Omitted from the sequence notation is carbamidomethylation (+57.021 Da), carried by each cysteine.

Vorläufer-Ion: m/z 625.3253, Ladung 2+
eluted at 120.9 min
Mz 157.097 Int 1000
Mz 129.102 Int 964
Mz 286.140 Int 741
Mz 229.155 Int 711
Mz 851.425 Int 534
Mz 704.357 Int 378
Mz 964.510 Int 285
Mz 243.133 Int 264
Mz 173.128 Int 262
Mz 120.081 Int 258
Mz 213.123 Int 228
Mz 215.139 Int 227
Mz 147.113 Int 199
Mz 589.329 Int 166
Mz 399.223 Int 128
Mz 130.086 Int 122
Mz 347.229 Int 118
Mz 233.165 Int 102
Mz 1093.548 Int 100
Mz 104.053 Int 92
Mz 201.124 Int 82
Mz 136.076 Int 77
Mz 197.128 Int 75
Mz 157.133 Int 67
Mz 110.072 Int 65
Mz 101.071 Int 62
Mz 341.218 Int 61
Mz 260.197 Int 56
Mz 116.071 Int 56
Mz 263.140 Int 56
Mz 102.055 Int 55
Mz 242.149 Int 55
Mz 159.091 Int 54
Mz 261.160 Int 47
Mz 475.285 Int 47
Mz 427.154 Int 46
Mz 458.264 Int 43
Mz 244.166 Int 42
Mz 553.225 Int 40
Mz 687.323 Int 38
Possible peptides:
#1 [Carbamyl]-LELFDNQSIK (highly likely, 90%)
Mods: carbamylation on the N-terminus
Chemical formula: C55H88N14O19
Theoretical neutral mass: 1248.6350 Da
Mass error: +0.8 ppm
Bond coverage: 9 of 9
Source protein: Vitellogenin (NEMVEDRAFT_v1g205229, A7S177)
Location: 1327-1336
Species: Nematostella vectensis
Observed mass: 1248.636 Da
Order not fixed by the main ion series: none
What each peak is: 101.071 is Imm-Q | 102.055 is Imm-E | 120.081 is Imm-F | 129.102 is a1 | 130.086 is y1-NH3 | 147.113 is y1 | 157.097 is b1 | 173.128 is SI-CO internal | 201.124 is SI internal | 215.139 is EL-CO internal | 233.165 is LF-CO internal | 243.133 is EL internal | 260.197 is y2 | 261.160 is LF internal | 286.140 is b2 | 347.229 is y3 | 399.223 is b3 | 458.264 is y4-NH3 | 475.285 is y4 | 589.329 is y5 | 704.357 is y6 | 851.425 is y7 | 964.510 is y8 | 1093.548 is y9

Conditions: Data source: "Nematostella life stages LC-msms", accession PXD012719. Sample source (organism): Nematostella vectensis. The protein sample was treated with trypsin for digestion. Peptides were fragmented with HCD and the spectra were recorded on Q Exactive.